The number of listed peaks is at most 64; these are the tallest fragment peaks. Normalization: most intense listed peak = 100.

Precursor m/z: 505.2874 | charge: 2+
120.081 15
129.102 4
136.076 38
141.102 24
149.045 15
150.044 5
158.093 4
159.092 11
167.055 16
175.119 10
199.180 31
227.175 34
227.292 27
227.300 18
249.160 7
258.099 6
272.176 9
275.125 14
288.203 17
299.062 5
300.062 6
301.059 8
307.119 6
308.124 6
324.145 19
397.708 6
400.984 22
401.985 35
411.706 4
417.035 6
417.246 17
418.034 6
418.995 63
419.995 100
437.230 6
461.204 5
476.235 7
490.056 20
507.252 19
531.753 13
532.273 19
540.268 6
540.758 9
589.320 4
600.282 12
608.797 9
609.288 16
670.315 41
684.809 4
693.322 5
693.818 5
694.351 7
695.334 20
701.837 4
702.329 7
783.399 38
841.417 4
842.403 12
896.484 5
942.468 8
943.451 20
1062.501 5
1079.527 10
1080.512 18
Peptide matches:
  LILEHQEK (90%)
Calculated mass: 1008.5604 Da | Intensity explained: 16% | Backbone bonds with an ion: 3 of 7 | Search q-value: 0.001 | Measured neutral mass: 1008.560 Da | Order not fixed by the main ion series: E4-K8
What each peak is:
  670.315 y5
  783.399 y6
  227.175 b2
  199.180 a2
  896.484 y7
  129.102 y1-H2O

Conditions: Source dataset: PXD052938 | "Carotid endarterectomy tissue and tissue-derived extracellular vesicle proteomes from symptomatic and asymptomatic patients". In terms of species, the sample is from Homo sapiens. The digestion used trypsin. Note that the data were acquired on Orbitrap Exploris 480 with HCD fragmentation.